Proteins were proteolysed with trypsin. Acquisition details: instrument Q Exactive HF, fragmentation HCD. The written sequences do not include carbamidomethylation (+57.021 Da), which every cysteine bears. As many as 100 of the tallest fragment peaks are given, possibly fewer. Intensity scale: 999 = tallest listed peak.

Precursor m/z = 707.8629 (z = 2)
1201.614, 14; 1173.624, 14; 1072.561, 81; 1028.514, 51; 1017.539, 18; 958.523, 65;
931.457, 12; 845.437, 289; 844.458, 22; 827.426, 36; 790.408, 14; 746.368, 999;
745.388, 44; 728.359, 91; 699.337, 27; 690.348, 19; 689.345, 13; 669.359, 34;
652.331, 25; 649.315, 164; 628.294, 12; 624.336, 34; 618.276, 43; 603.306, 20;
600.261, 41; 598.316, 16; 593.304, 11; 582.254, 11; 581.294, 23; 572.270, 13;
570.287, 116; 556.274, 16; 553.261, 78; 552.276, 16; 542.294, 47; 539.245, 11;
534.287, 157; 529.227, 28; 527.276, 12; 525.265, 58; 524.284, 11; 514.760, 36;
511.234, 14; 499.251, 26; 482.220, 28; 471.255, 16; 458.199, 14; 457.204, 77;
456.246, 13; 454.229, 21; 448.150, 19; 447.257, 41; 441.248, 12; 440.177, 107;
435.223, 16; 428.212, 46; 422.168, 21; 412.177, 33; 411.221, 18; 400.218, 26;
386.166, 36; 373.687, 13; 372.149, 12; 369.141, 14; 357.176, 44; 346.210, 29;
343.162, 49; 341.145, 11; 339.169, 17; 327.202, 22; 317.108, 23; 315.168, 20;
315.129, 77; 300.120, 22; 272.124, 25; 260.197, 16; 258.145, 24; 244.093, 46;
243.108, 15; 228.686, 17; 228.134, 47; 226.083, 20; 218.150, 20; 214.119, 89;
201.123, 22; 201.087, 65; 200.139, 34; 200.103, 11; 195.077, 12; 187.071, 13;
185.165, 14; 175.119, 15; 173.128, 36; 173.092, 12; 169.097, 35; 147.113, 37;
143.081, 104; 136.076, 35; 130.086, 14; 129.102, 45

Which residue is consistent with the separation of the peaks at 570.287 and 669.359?
The two peaks differ by 99.072; this matches valine (V), residue mass 99.068.

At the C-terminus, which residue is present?
K (lysine).

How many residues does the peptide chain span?
15 residues in total.

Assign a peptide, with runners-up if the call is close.
AAAENIVPN(deam)STGAAK
Estimated probability: 0.99
Close rivals: nothing close

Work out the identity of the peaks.
y1-H2O (129.102), y1-NH3 (130.086), b2 (143.081), y1 (147.113), int AE-CO (173.092), int GAA (200.103), y2-H2O (200.139), int AE (201.087), y2-NH3 (201.123), b3 (214.119), y2 (218.150), int EN-H2O (226.083), int NI (228.134), int EN (244.093), int AAE (272.124), int PN(deam)S (300.120), int AEN (315.129), a4 (315.168), int NIV (327.202), b4 (343.162), y4 (346.210), int ENI (357.176), y8 2+ (373.687), int AAEN (386.166), int AENI (428.212), b5-NH3 (440.177), y5 (447.257), int ENIV (456.246), b5 (457.204), y10-NH3 2+ (471.255), int PN(deam)STGA (529.227), y6 (534.287), a6 (542.294), b6-H2O (552.276), b6-NH3 (553.261), b6 (570.287), y7 (649.315), b7-NH3 (652.331), b7 (669.359), y8-H2O (728.359), y8 (746.368), y9-H2O (827.426), y9 (845.437), y10 (958.523), y11 (1072.561), y12 (1201.614)

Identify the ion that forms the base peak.
m/z 746.368 is assigned as y8, that is, the last 8 residues (PNSTGAAK), charge 1+.

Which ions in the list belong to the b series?
b2, b3, b4, b5, b6 and b7.